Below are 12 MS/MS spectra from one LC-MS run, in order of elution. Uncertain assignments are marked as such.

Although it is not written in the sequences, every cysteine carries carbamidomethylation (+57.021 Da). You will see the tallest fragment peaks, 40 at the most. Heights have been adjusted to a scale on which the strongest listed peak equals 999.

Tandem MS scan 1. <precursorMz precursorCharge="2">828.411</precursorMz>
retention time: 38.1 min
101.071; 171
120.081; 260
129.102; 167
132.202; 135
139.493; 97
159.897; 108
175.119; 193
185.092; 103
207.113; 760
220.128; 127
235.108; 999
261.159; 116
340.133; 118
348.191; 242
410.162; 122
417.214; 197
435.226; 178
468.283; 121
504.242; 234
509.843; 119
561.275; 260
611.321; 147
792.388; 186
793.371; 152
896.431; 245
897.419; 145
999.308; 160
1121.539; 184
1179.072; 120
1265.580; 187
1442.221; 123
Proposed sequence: IFQSGPGAGGGGGPPNQR picked at isotope +2
How sure: probable, 90%
PTMs: none
Chemical formula: C70H108N24O23
Cleavages seen: 7 of 17
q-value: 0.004
Observed mass: 1654.807 Da (M+2 peak)
Stretches of unproven order: I1-F2, S4-G5, P6-A8, N16-Q17
Assigned peaks: 101.071 [imm(Q)] | 120.081 [imm(F)] | 175.119 [y1] | 261.159 [b2] | 417.214 [y3] | 504.242 [y12-NH3 2+] | 561.275 [y13 2+] | 611.321 [y5] | 896.431 [y10] | 1121.539 [y13] | 1265.580 [y15]

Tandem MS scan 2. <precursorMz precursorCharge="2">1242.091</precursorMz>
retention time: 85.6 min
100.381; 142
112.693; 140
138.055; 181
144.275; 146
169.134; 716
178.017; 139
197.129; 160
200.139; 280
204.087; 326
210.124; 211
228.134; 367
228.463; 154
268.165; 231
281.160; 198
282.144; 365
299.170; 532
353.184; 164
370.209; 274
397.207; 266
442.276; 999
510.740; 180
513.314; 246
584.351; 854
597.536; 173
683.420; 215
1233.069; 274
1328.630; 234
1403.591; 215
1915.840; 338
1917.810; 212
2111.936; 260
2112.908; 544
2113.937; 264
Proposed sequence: QVAAPVAEEEEEEEEEVAAPVAR picked at isotope +2
How sure: probable, 90%
PTMs: none
Chemical formula: C104H165N27O43
Cleavages seen: 9 of 22
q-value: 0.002
Observed mass: 2482.167 Da (M+2 peak)
Stretches of unproven order: Q1-V2, P5-V6, A7-E11, P20-R23
Assigned peaks: 169.134 [internal PV-CO] | 197.129 [internal PV] | 200.139 [a2] | 210.124 [b2-H2O] | 228.134 [b2] | 268.165 [internal APV] | 281.160 [b3-H2O] | 282.144 [b3-NH3] | 299.170 [b3] | 353.184 [b4-NH3] | 370.209 [b4] | 397.207 [internal PVAE] | 442.276 [y4] | 513.314 [y5] | 584.351 [y6] | 683.420 [y7] | 1328.630 [y12] | 1915.840 [y17]

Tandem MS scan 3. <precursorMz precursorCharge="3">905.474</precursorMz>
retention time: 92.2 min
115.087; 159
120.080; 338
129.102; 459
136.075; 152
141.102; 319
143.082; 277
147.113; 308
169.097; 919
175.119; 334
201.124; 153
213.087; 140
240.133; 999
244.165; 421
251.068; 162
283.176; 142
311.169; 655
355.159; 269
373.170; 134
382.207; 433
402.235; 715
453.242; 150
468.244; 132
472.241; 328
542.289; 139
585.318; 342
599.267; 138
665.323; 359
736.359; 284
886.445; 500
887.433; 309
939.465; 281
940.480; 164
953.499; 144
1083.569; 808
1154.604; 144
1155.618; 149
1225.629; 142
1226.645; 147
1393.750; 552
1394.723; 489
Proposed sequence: AAVTELPDAAPAAAAPAAAPTEEAAVAAPK picked at isotope +1
How sure: probable, 90%
PTMs: none
Chemical formula: C119H193N31O41
Cleavages seen: 10 of 29
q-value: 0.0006
Observed mass: 2713.400 Da (M+1 peak)
Stretches of unproven order: V3-E5, P7-A10, P11-A15, P16-A17, P20-A28
Assigned peaks: 115.087 [a2] | 129.102 [y1-H2O] | 143.082 [b2] | 147.113 [y1] | 240.133 [internal AAP] | 244.165 [y2] | 311.169 [internal AAPA] | 355.159 [internal PDAA] | 382.207 [internal PAAAA] | 472.241 [b5] | 542.289 [y11 2+] | 585.318 [b6] | 599.267 [internal PTEEAA] | 939.465 [b10] | 1083.569 [y11] | 1154.604 [y12] | 1225.629 [y13] | 1393.750 [y15]

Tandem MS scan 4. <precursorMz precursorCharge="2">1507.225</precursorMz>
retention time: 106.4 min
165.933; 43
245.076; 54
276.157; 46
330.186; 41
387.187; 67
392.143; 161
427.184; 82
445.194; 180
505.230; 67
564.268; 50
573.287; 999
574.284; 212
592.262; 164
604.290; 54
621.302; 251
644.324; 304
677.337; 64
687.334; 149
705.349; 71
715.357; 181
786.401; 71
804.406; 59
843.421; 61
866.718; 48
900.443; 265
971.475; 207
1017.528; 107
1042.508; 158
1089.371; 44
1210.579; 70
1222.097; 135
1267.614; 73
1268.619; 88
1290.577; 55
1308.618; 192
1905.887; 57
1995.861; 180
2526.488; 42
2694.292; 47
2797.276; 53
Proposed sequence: SIDEFIVNVGSGGGGGGGGGAGPAAAGGAAAPAEEK picked at isotope +1
How sure: probable, 90%
PTMs: none
Chemical formula: C126H198N38O48
Cleavages seen: 15 of 35
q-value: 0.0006
Observed mass: 3012.435 Da (M+1 peak)
Stretches of unproven order: S1-E4, N8-V9, G10-A21, G22-A24, P32-E34, E35-K36
Assigned peaks: 245.076 [internal DE] | 276.157 [y2] | 387.187 [y3-H2O] | 392.143 [internal DEF] | 427.184 [b4-H2O] | 445.194 [b4] | 505.230 [internal IDEF] | 564.268 [a5] | 573.287 [y5] | 592.262 [b5] | 644.324 [y6] | 687.334 [b6-H2O] | 705.349 [b6] | 715.357 [y7] | 786.401 [y8] | 804.406 [b7] | 843.421 [y9] | 900.443 [y10] | 971.475 [y11] | 1017.528 [b9] | 1042.508 [y12] | 1267.614 [y15] | 1268.619 [y15 isotope]

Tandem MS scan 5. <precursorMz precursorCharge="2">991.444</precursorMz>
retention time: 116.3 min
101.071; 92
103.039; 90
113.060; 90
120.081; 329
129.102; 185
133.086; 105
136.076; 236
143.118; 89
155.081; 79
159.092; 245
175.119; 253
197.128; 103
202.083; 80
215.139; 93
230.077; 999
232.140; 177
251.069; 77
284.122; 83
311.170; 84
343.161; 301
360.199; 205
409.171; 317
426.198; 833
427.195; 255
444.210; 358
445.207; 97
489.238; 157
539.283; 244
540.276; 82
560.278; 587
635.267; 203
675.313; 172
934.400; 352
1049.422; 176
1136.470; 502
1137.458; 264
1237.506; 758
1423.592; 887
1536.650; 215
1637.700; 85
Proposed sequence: DNLTLWTSDMQDAEQGR picked at isotope +2
How sure: confident, 99%
PTMs: none
Chemical formula: C81H126N24O32S
Cleavages seen: 14 of 16
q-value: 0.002
Observed mass: 1980.873 Da (M+2 peak)
Stretches of unproven order: D1-N2, M10-Q11
Assigned peaks: 101.071 [imm(Q)] | 159.092 [imm(W)] | 175.119 [y1] | 197.128 [internal LT-H2O] | 202.083 [a2] | 215.139 [internal LT] | 230.077 [b2] | 232.140 [y2] | 343.161 [b3] | 360.199 [y3] | 426.198 [b4-H2O] | 444.210 [b4] | 489.238 [y4] | 539.283 [b5-H2O] | 540.276 [b5-NH3] | 560.278 [y5] | 675.313 [y6] | 934.400 [y8] | 1049.422 [y9] | 1136.470 [y10] | 1237.506 [y11] | 1423.592 [y12] | 1536.650 [y13] | 1637.700 [y14]

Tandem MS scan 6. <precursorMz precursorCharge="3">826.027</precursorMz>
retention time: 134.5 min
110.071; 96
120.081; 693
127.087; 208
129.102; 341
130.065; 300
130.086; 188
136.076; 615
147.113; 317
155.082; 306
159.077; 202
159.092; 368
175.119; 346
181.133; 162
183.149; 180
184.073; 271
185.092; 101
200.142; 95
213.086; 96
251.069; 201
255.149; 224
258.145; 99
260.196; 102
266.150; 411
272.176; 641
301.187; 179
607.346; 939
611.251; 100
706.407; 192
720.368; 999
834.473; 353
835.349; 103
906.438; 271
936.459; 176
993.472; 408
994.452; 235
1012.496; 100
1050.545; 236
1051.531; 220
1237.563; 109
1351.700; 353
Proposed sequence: GEYPGDYGWDTAGLSADPETFAR picked at isotope +1
How sure: possible, 60%
Observed mass: 2475.059 Da (M+1 peak)
Assigned peaks: 120.081 [imm(F)] | 136.076 [imm(Y)] | 159.077 [a2] | 159.092 [imm(W)] | 175.119 [y1] | 258.145 [internal GLS] | 720.368 [y6] | 906.438 [y8] | 993.472 [y9]

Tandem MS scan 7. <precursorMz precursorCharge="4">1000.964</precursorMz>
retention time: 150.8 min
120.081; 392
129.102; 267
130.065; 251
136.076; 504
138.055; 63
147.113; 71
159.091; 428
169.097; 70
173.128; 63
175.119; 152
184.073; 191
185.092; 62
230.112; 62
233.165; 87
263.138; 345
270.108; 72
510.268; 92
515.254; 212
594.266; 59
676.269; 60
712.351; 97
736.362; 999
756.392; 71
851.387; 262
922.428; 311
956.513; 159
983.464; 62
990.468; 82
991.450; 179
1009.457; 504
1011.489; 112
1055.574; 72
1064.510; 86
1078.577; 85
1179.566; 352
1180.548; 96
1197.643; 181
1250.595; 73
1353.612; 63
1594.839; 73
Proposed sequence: FLGPFSGNTPSYLKGEYPGDYGWDTAGLSADPETFSR picked at isotope +1
How sure: probable, 85%
PTMs: none
Chemical formula: C183H255N43O59
Cleavages seen: 9 of 36
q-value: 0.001
Observed mass: 3999.827 Da (M+1 peak)
Stretches of unproven order: F1-D20, Y21-T25, G27-L28, P32-E33, T34-S36
Assigned peaks: 120.081 [imm(F)] | 136.076 [imm(Y)] | 159.091 [imm(W)] | 175.119 [y1] | 185.092 [internal PS] | 230.112 [internal TAG] | 233.165 [a2] | 270.108 [internal PGD] | 510.268 [y4] | 676.269 [internal PGDYGW] | 736.362 [y6] | 851.387 [y7] | 922.428 [y8] | 991.450 [y9-H2O] | 1009.457 [y9] | 1064.510 [b20 2+] | 1179.566 [y11] | 1250.595 [y12]

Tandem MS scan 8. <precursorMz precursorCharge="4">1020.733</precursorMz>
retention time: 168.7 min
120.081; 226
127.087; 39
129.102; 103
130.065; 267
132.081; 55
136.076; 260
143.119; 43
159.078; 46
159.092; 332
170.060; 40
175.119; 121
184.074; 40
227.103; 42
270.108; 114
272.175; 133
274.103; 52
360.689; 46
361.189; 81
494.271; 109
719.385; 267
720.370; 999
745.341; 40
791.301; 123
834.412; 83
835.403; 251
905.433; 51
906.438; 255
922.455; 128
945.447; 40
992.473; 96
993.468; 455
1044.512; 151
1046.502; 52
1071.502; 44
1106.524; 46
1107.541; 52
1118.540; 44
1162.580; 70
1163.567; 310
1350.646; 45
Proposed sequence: WLGPFSEGAVPSYLKGEFPGDYGWDSAGLSADPETFAR picked at isotope +3
How sure: possible, 60%
Observed mass: 4078.903 Da (M+3 peak)
Assigned peaks: 120.081 [imm(F)] | 136.076 [imm(Y)] | 159.078 [internal SA] | 159.092 [imm(W)] | 175.119 [y1] | 227.103 [internal PE] | 270.108 [internal PGD] | 272.175 [a2] | 274.103 [internal SEG] | 360.689 [y6 2+] | 361.189 [y6 2+ isotope] | 494.271 [y4] | 720.370 [y6] | 835.403 [y7] | 906.438 [y8] | 945.447 [b9] | 993.468 [y9] | 1044.512 [b10] | 1163.567 [y11]

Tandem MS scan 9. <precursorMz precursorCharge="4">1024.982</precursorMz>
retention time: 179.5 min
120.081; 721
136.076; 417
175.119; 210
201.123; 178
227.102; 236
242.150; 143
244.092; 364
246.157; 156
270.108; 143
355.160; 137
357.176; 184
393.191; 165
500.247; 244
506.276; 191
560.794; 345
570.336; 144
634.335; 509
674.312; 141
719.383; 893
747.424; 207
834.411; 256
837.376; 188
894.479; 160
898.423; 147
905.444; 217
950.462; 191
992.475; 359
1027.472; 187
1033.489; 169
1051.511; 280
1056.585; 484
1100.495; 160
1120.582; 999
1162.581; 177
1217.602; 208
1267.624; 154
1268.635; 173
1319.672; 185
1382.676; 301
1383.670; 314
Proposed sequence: SLGQNPTEAELQDMINEVDADGNGTIDFPEFIQLM[Oxidation]AR picked at isotope +2
How sure: likely, 75%
Could also be: SLGQNPTEAELQDMINEVDADGN[Deamidated]GTIDFPEFIQLM[Oxidation]AR picked at isotope +1 (unlikely, 10%)
Deamidation and a 13C precursor both add about 1 Da.
Observed mass: 4095.899 Da (M+2 peak)
Assigned peaks, taking the likeliest candidate: 120.081 [imm(F)] | 175.119 [y1] | 201.123 [b2] | 227.102 [internal PE] | 242.150 [internal LQ] | 244.092 [internal QD] | 246.157 [y2] | 357.176 [internal LQD] | 393.191 [y3] | 500.247 [b5] | 506.276 [y4] | 560.794 [y9 2+] | 570.336 [y5-CH4SO] | 634.335 [y5] | 747.424 [y6] | 894.479 [y7] | 898.423 [b9] | 1027.472 [b10] | 1056.585 [y9-CH4SO] | 1120.582 [y9] | 1382.676 [y11] | 1383.670 [y11 isotope]

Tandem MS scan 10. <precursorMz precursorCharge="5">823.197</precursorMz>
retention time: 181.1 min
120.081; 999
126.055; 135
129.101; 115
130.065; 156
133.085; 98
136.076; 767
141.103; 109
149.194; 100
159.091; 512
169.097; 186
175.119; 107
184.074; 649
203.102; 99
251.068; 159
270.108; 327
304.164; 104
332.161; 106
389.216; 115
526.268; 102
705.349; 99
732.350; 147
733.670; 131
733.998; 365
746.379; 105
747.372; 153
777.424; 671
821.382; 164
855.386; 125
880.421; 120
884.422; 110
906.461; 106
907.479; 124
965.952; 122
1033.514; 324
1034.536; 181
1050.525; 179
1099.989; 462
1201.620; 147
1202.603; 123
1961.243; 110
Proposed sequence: FLGPFSDGLVPAYLTGEFPGDYGWDTSGLSADPETFKR picked at isotope +2
How sure: possible, 60%
Observed mass: 4110.949 Da (M+2 peak)
Assigned peaks: 120.081 [imm(F)] | 136.076 [imm(Y)] | 141.103 [internal PA-CO] | 159.091 [imm(W)] | 169.097 [internal PA] | 175.119 [y1] | 270.108 [internal PGD] | 332.161 [internal PFS] | 389.216 [y6 2+] | 733.670 [y20 3+] | 733.998 [y20 3+ isotope] | 777.424 [y6] | 821.382 [b8] | 1050.525 [y9] | 1099.989 [y20 2+] | 1201.620 [b12] | 1202.603 [y11-H2O]

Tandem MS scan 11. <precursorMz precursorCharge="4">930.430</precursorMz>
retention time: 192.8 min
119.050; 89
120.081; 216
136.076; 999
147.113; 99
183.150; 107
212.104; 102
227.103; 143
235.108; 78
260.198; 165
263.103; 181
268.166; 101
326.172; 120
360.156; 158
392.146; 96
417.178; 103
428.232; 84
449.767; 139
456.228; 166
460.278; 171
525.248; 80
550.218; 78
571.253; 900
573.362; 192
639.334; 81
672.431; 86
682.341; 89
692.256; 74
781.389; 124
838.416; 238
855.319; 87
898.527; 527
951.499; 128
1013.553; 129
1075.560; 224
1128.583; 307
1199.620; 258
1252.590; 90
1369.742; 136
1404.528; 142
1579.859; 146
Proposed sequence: FDESAYDSM[Oxidation]DNLYPGGPFDPLGLADDPEVLAELK picked at isotope +2
How sure: probable, 90%
PTMs: oxidation on M9
Chemical formula: C166H242N36O59S
Cleavages seen: 15 of 33
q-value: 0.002
Observed mass: 3717.691 Da (M+2 peak)
Stretches of unproven order: F1-D2, S4-A5, Y6-L12, P14-D19, P20-L23, P27-E28, A31-E32
Assigned peaks: 120.081 [imm(F)] | 136.076 [imm(Y)] | 147.113 [y1] | 212.104 [internal PGG] | 227.103 [internal PE] | 235.108 [a2] | 260.198 [y2] | 263.103 [b2] | 268.166 [internal PLG] | 326.172 [internal DPL] | 360.156 [internal PFD] | 392.146 [b3] | 417.178 [internal GPFD] | 449.767 [y8 2+] | 456.228 [internal PGGPF] | 460.278 [y4] | 550.218 [b5] | 571.253 [internal PGGPFD] | 573.362 [y5] | 639.334 [internal PEVLAE] | 672.431 [y6] | 898.527 [y8] | 1013.553 [y9] | 1075.560 [y21 2+] | 1128.583 [y10] | 1199.620 [y11] | 1404.528 [b12] | 1579.859 [y15]

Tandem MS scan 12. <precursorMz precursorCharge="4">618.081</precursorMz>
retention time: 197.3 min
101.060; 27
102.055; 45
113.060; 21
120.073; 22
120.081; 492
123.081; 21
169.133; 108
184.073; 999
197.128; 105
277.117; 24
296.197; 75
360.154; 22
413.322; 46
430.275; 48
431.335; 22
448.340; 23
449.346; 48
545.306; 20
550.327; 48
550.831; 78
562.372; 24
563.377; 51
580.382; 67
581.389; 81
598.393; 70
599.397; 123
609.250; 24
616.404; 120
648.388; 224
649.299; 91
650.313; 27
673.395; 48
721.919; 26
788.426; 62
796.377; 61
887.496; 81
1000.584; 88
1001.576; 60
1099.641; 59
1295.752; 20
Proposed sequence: RM[Oxidation]PTFFETFPVVLVDKDGVVR picked at isotope +1
How sure: confident, 98%
PTMs: oxidation on M2
Chemical formula: C114H178N28O31S
Cleavages seen: 10 of 20
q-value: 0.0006
Observed mass: 2468.295 Da (M+1 peak)
Stretches of unproven order: R1-F6, E7-T8, P10-V11, G18-R21
Assigned peaks: 102.055 [imm(E)] | 120.081 [imm(F)] | 296.197 [internal PVV] | 430.275 [y4] | 545.306 [y5] | 550.327 [y10 2+] | 550.831 [y10 2+ isotope] | 648.388 [y12 2+] | 673.395 [y6] | 721.919 [y13 2+] | 788.426 [y7] | 796.377 [b6] | 887.496 [y8] | 1000.584 [y9] | 1099.641 [y10] | 1295.752 [y12]

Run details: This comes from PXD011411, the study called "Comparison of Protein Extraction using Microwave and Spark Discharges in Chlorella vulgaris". Sample species: Chlorella vulgaris. The study compares protein extraction from the green alga Chlorella vulgaris by classical microwave treatment and by a self-developed spark discharge (plasma), and looks at protein modifications to judge which method is gentler. Proteins were recovered from the supernatant and the pellet, processed either directly after treatment or after 2 h incubation on ice. The sample: material: whole cells; treatment: spark discharge; extract: pellet; time: directly processed. The protease here was trypsin. Acquisition: HCD on Q Exactive.